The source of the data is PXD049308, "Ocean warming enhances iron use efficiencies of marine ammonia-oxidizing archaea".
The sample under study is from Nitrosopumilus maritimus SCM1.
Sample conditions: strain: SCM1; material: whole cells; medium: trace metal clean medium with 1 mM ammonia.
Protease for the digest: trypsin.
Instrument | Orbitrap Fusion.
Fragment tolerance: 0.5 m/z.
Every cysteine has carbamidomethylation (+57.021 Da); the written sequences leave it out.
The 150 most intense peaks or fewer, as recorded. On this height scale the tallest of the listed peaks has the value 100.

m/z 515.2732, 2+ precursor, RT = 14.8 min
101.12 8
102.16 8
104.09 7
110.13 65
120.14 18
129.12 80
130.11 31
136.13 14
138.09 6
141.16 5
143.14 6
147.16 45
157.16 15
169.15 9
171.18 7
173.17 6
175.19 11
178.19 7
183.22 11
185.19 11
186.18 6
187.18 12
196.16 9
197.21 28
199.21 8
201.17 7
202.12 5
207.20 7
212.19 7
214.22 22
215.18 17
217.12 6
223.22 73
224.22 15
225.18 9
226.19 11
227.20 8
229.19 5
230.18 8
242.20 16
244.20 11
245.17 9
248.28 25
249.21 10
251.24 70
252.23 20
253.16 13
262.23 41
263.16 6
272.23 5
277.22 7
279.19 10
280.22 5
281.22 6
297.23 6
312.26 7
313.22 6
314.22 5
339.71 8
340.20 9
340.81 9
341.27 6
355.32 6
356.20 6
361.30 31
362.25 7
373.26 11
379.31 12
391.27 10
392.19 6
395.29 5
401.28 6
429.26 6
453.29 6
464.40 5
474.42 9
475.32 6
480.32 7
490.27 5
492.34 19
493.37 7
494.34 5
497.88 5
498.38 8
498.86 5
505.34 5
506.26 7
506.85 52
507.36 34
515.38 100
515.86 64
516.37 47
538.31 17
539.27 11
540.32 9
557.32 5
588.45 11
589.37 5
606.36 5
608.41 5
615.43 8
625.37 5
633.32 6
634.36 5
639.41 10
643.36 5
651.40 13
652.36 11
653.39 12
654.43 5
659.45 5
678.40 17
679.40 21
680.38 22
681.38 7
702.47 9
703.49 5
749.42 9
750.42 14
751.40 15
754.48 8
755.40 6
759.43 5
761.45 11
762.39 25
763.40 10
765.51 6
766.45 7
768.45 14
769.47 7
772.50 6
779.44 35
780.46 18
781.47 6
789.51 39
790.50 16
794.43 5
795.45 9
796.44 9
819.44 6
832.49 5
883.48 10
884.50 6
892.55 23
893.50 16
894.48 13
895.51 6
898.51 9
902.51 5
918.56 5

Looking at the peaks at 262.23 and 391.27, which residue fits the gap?
Delta = 129.04; match: glutamate (E) (residue mass 129.04).

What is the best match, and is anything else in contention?
HIQIFEDK, probability 0.99

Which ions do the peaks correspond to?
120.14 is immonium F | 129.12 is y1-H2O | 147.16 is y1 | 223.22 is a2 | 244.20 is y2-H2O | 251.24 is b2 | 262.23 is y2 | 361.30 is b3-H2O | 373.26 is y3-H2O | 379.31 is b3 | 391.27 is y3 | 464.40 is a4 | 492.34 is b4 | 493.37 is b4 isotope | 506.26 is precursor-H2O 2+ | 538.31 is y4 | 633.32 is y5-H2O | 639.41 is b5 | 651.40 is y5 | 750.42 is b6-H2O | 751.40 is b6-NH3 | 761.45 is y6-H2O | 768.45 is b6 | 769.47 is b6 isotope | 779.44 is y6 | 780.46 is y6 isotope | 883.48 is b7 | 884.50 is b7 isotope | 892.55 is y7 | 893.50 is y7 isotope